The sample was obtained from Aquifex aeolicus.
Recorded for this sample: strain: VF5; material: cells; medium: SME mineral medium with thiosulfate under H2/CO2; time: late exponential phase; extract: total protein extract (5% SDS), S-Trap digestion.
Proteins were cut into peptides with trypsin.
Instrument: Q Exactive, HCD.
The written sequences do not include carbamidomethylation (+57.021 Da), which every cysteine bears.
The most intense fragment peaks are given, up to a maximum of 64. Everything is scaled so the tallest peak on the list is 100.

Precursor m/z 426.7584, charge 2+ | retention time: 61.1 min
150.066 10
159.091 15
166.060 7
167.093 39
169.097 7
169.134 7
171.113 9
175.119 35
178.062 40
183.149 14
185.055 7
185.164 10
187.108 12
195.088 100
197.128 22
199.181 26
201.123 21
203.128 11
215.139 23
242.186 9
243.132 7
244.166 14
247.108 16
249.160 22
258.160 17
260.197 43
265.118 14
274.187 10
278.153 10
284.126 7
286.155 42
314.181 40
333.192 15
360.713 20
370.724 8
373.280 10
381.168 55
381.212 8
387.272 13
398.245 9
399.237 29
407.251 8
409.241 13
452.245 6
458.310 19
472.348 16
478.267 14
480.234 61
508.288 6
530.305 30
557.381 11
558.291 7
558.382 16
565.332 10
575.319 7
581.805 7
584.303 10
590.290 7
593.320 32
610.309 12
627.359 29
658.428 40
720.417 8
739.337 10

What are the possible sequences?
GHWVIIK
How sure: 0.98
Runners-up: -

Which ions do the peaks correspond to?
- imm. W, 159.091
- a2, 167.093
- b2, 195.088
- y2-H2O, 242.186
- y2, 260.197
- y3, 373.280
- b3, 381.168
- y6++, 398.245
- internal-WVI, 399.237
- y4, 472.348
- b4, 480.234
- b5, 593.320
- y5, 658.428

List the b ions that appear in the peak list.
b2, b3, b4 and b5.

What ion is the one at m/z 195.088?
The ion b2 gives the peak at m/z 195.088; it corresponds to the first 2 residues (GH), charge 1+.

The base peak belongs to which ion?
That peak, m/z 195.088, is b2: the first 2 residues (GH), charge 1+.